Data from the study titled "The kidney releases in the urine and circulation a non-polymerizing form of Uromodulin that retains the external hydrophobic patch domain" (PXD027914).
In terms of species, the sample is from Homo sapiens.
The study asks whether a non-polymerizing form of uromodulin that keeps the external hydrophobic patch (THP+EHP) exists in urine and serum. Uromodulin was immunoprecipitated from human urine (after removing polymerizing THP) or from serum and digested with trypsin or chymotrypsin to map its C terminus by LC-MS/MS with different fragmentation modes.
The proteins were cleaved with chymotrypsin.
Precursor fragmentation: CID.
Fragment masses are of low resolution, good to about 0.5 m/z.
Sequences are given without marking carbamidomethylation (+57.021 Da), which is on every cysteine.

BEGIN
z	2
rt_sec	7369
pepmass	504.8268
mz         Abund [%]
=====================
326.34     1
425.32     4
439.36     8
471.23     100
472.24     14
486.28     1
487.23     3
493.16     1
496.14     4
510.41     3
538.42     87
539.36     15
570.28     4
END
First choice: LVILVPQNL
P(correct): 0.90
Mods: none; Theoretical neutral mass: 1007.6379 Da; Error: +1.1 ppm; Share of listed intensity explained: 94%; Cleavages seen: 2 of 8
Fragment assignments: 471.23 y4 | 570.28 y5 | 439.36 b4 | 538.42 b5 | 510.41 a5 | 472.24 y4 13C | 539.36 b5 13C